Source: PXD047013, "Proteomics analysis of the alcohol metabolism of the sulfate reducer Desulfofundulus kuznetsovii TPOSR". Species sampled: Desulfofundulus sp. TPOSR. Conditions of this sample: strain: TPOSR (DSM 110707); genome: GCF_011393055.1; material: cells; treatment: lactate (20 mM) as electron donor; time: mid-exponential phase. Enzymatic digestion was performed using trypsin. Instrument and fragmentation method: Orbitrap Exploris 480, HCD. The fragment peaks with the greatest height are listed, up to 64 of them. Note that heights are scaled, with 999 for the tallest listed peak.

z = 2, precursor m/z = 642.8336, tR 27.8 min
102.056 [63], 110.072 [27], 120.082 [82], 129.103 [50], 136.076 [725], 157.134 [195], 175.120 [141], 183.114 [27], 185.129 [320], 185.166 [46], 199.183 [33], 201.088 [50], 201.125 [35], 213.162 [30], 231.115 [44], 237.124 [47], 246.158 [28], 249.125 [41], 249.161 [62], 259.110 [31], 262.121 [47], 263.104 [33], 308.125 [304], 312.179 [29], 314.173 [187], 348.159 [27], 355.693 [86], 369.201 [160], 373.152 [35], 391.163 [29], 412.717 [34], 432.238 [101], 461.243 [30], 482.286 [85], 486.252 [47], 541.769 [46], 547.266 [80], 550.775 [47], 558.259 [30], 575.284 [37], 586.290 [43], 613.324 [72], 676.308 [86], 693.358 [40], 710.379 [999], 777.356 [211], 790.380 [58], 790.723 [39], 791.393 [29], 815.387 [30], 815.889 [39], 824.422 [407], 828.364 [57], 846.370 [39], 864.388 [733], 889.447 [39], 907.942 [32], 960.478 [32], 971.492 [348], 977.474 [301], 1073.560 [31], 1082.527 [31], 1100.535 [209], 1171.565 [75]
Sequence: LAEFNPMLGHR
ID confidence: 0.99
Elemental formula: C57H89N17O15S
Monoisotopic mass: 1283.6445 Da
Mass error: +6.4 ppm
Backbone bonds with an ion: 10 of 10
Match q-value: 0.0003
From protein: Pyruvate, phosphate dikinase (SAMN02745219_00017, A0A1M6A5N3)
Measured neutral mass: 1283.653 Da
Order taken from the database: none
Assignments: 175.120 y1+, 312.179 y2+, 369.201 y3+, 482.286 y4+, 613.324 y5+, 710.379 y6+, 355.693 y6++, 824.422 y7+, 412.717 y7++, 971.492 y8+, 486.252 y8++, 1100.535 y9+, 550.775 y9++, 1171.565 y10+, 586.290 y10++, 185.129 b2+, 314.173 b3+, 461.243 b4+, 575.284 b5+, 693.358 y6-NH3+, 1082.527 y9-H2O+, 541.769 y9-H2O++, 558.259 b5-NH3+, 547.266 b10-NH3++, 157.134 a2+, 201.088 internal AE, 262.121 internal FN, 348.159 internal AEF, 373.152 internal EFN-H2O, 391.163 internal EFN, 102.056 E immonium, 110.072 H immonium, 120.082 F immonium